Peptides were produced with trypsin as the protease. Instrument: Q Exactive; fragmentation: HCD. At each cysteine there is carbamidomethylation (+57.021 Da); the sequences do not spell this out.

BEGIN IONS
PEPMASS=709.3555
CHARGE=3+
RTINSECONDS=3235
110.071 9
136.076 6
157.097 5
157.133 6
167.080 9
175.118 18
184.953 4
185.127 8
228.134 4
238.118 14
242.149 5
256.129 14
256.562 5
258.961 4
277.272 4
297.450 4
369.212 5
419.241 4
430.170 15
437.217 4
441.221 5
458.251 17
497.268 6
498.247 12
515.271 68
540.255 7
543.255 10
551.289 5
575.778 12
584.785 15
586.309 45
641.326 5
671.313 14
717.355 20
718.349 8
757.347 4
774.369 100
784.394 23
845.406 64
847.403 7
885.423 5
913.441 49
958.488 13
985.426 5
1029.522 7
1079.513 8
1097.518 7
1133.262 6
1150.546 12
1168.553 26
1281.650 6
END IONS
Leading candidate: YEHIQLEPSALAGMAGPWR (very high, 99%)
Modified residues: none | Formula: C96H144N26O27S | Calculated monoisotopic mass: 2125.0415 Da | Explained intensity: 89% | Backbone bonds with an ion: 14 of 18 | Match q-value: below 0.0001
Explained peaks: 110.071: imm(H) | 136.076: imm(Y) | 157.133: internal-AL-28 | 175.118: y1 | 185.127: internal-AL | 238.118: internal-PSA-18 | 242.149: internal-IQ | 256.129: internal-PSA | 369.212: internal-PSAL | 430.170: b3 | 441.221: y3-17 | 458.251: y3 | 497.268: internal-PSALAG | 498.247: y4-17 | 515.271: y4 | 540.255: b9-18(2+) | 543.255: b4 | 575.778: b10-18(2+) | 584.785: b10(2+) | 586.309: y5 | 641.326: b11(2+) | 671.313: b5 | 717.355: y6 | 757.347: y7-17 | 774.369: y7 | 784.394: b6 | 845.406: y8 | 913.441: b7 | 958.488: y9 | 1029.522: y10 | 1079.513: b9-18 | 1097.518: b9 | 1150.546: b10-18 | 1168.553: b10 | 1281.650: b11